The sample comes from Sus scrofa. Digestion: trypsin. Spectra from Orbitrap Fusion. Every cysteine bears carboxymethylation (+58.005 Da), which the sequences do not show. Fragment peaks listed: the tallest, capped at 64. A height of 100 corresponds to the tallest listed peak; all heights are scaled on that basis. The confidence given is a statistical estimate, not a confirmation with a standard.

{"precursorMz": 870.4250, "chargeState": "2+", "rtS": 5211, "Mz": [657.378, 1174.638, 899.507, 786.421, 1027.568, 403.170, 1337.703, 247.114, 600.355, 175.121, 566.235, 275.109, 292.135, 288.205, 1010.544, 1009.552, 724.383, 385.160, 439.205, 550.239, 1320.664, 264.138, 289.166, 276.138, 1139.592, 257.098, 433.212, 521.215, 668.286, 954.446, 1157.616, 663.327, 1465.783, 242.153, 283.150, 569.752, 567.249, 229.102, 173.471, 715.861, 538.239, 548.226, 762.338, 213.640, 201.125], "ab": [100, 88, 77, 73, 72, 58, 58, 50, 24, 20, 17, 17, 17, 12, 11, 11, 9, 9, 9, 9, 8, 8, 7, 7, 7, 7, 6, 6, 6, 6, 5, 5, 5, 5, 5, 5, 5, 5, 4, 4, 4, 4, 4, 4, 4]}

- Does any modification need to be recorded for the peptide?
  No, nothing to report.

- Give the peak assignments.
  y1 +R = 175.121, y2 +I = 288.205, y5 +PNT = 600.355, y6 +G = 657.378, y7 +E = 786.421, y8 +L = 899.507, y9 +Q = 1027.568, y10 +F = 1174.638, y11 +Y = 1337.703, b2 +CL = 275.109, b3 +Q = 403.170, b4 +Y = 566.235, b7 +FQL = 954.446, y9-H2O = 1009.552, y9-NH3 = 1010.544, y10-NH3 = 1157.616, y11-NH3 = 1320.664, y12-H2O++ = 724.383, b2-H2O = 257.098, b3-H2O = 385.160, b4-H2O = 548.226, a2 = 247.114, a4 = 538.239, internal-LQ = 242.153, internal-QY-CO = 264.138, internal-FQ = 276.138, internal-QY = 292.135, internal-QYF = 439.205

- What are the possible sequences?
  1) CLQYFQLEGPNTIR: near certain, 99%

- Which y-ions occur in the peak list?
  y1, y2, y5, y6, y7, y8, y9, y10 and y11.

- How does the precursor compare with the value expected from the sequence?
  From the calculated m/z, 870.4247, an error of +0.3 ppm follows.